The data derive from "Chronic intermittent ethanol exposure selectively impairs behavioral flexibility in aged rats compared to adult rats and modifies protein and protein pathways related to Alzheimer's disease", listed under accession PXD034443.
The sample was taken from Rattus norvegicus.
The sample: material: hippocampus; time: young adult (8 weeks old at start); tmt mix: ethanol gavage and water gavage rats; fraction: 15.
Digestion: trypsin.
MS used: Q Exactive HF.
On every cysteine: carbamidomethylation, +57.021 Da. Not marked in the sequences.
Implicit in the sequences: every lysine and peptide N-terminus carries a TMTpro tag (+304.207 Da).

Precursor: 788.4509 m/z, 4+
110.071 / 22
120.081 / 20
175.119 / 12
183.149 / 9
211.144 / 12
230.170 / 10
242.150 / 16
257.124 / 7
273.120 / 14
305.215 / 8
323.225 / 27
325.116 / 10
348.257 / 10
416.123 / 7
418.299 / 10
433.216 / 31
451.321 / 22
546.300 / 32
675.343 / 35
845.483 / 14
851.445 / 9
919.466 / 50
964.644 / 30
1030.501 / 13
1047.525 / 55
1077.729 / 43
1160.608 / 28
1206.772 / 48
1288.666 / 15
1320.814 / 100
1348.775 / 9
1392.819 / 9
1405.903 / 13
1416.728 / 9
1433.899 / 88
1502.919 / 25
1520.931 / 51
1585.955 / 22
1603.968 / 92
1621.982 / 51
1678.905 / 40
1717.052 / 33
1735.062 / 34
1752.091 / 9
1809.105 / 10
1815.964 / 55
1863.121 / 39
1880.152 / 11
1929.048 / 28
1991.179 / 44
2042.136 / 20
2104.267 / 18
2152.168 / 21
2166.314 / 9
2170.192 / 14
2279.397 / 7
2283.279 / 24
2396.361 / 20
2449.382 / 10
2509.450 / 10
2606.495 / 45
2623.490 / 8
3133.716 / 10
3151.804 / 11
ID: INKIENISTLQQLQMLELGSNR
How sure: very strong, 99%
Chemical formula: C124[13C]14H238N34[15N]4O42S; Calculated monoisotopic mass: 3149.7728 Da; Precursor mass error: +0.5 ppm; Cleavages seen: 17 of 21; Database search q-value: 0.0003; Order not fixed by the main ion series: N2-K3, M15-L16, G19-N21
Fragment assignments:
110.071 / 22 ?
120.081 / 20 ?
175.119 / 12 y1
183.149 / 9 ?
211.144 / 12 ?
230.170 / 10 ?
242.150 / 16 int LQ
257.124 / 7 int QQ
273.120 / 14 ?
305.215 / 8 cleaved tag
323.225 / 27 ?
325.116 / 10 ?
348.257 / 10 ?
416.123 / 7 ?
418.299 / 10 b1
433.216 / 31 y4
451.321 / 22 ?
546.300 / 32 y5
675.343 / 35 y6
845.483 / 14 ?
851.445 / 9 ?
919.466 / 50 y8
964.644 / 30 b3
1030.501 / 13 y9-NH3
1047.525 / 55 y9
1077.729 / 43 b4
1160.608 / 28 y10
1206.772 / 48 b5
1288.666 / 15 y11
1320.814 / 100 b6
1348.775 / 9 ?
1392.819 / 9 ?
1405.903 / 13 a7
1416.728 / 9 y12
1433.899 / 88 b7
1502.919 / 25 b8-H2O
1520.931 / 51 b8
1585.955 / 22 ?
1603.968 / 92 b9-H2O
1621.982 / 51 b9
1678.905 / 40 ?
1717.052 / 33 b10-H2O
1735.062 / 34 b10
1752.091 / 9 ?
1809.105 / 10 ?
1815.964 / 55 ?
1863.121 / 39 b11
1880.152 / 11 ?
1929.048 / 28 ?
1991.179 / 44 b12
2042.136 / 20 ?
2104.267 / 18 b13
2152.168 / 21 ?
2166.314 / 9 ?
2170.192 / 14 ?
2279.397 / 7 ?
2283.279 / 24 ?
2396.361 / 20 ?
2449.382 / 10 ?
2509.450 / 10 ?
2606.495 / 45 ?
2623.490 / 8 ?
3133.716 / 10 ?
3151.804 / 11 ?